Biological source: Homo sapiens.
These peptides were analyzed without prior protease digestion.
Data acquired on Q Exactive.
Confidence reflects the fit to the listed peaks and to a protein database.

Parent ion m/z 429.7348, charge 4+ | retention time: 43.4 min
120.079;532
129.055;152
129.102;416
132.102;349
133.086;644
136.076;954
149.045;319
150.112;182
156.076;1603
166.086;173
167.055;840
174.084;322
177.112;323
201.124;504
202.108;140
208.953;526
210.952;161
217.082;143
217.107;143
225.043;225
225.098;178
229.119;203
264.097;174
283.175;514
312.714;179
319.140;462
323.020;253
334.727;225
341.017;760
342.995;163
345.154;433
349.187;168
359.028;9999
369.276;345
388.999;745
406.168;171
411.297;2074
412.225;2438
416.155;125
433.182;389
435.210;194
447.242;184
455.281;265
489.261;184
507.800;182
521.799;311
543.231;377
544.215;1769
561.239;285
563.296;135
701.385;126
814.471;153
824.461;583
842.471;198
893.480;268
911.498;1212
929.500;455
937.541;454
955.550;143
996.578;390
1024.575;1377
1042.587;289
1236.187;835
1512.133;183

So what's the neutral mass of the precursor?
1714.910 Da. Working: subtract the proton mass 1.00728 from the m/z, then multiply by 4.

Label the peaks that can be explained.
136.076 = imm(Y), 156.076 = y1, 217.082 = b2, 319.140 = y2, 406.168 = int(QNY), 416.155 = y3-NH3, 433.182 = y3, 521.799 = b9++, 543.231 = y4-H2O, 544.215 = y4-NH3, 561.239 = y4, 814.471 = a7, 824.461 = b7-H2O, 842.471 = b7, 937.541 = b8-H2O, 955.550 = b8, 1024.575 = b9-H2O, 1042.587 = b9

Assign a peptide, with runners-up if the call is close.
ESKRLIDLSIQNYH (99%)

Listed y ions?
y1, y2, y3 and y4.